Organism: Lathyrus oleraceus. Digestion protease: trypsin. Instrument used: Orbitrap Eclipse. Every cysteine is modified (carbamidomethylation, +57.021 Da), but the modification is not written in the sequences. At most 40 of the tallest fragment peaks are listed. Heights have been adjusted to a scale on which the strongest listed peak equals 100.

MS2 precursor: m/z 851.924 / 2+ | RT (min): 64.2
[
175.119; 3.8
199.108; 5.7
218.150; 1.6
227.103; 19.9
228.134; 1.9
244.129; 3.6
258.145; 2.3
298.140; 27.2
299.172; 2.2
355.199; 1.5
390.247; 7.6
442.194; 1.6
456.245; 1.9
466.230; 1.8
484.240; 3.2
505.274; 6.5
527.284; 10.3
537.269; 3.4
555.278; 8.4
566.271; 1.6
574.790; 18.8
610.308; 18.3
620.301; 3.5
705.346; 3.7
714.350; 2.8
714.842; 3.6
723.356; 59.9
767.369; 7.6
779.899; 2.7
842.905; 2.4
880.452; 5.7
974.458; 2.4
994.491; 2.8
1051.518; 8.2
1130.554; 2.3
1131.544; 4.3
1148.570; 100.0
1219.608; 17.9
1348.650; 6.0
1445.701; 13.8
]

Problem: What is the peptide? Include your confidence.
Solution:
1. SGLPEAPGNLFDDSKR | 0.99

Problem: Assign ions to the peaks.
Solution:
y1 175.119
internal PE-CO 199.108
internal PE 227.103
internal NL 228.134
b3 258.145
internal PEA 298.140
b4 355.199
y3 390.247
a5 456.245
b5-H2O 466.230
b5 484.240
y4 505.274
a6 527.284
b6-H2O 537.269
b6 555.278
y10-NH3^2 566.271
y10^2 574.790
y11^2 610.308
y5 620.301
y13-H2O^2 714.350
y13-NH3^2 714.842
y13^2 723.356
y6 767.369
y14^2 779.899
y7 880.452
y8 994.491
y9 1051.518
y10-H2O 1130.554
y10-NH3 1131.544
y10 1148.570
y11 1219.608
y12 1348.650
y13 1445.701

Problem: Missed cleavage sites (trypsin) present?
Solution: Missed cleavages: 1; C-terminal to K15.

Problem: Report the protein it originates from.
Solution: Uncharacterized protein (KIW84_053784, A0A9D5AH90, Pisum sativum), residues 168 to 183.